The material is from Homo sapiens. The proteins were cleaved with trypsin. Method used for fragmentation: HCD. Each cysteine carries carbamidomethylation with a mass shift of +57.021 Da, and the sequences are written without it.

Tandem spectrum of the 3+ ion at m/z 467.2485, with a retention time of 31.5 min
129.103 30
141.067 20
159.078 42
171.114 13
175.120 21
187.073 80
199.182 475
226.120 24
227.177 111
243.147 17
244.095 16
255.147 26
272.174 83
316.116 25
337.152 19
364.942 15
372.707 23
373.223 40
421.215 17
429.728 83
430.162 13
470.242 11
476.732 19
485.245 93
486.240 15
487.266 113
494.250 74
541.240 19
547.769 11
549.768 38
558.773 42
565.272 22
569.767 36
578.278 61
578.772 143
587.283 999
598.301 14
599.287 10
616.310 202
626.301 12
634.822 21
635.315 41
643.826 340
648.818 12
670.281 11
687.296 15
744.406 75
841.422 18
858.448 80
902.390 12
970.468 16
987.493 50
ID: LLGEENKENTPR 0.99
Modifications: none | Formula: C58H98N18O22 | Share of listed intensity explained: 92% | Bonds covered: 11 of 11 | Measured neutral mass: 1398.724 Da | Order not shown by the fragments: none
Explained peaks: 175.120 y_1 | 272.174 y_2 | 373.223 y_3 | 487.266 y_4 | 616.310 y_5 | 744.406 y_6 | 372.707 y_6^2 | 858.448 y_7 | 429.728 y_7^2 | 987.493 y_8 | 494.250 y_8^2 | 558.773 y_9^2 | 587.283 y_10^2 | 643.826 y_11^2 | 227.177 b_2 | 255.147 y_2-NH3 | 470.242 y_4-NH3 | 598.301 y_5-H2O | 599.287 y_5-NH3 | 841.422 y_7-NH3 | 421.215 y_7-NH3^2 | 970.468 y_8-NH3 | 485.245 y_8-H2O^2 | 549.768 y_9-H2O^2 | 578.278 y_10-H2O^2 | 578.772 y_10-NH3^2 | 634.822 y_11-H2O^2 | 635.315 y_11-NH3^2 | 199.182 a_2 | 159.078 int(GE-CO) | 171.114 int(LG) | 187.073 int(GE) | 243.147 int(NK) | 244.095 int(EN) | 316.116 int(GEE) | 430.162 int(GEEN)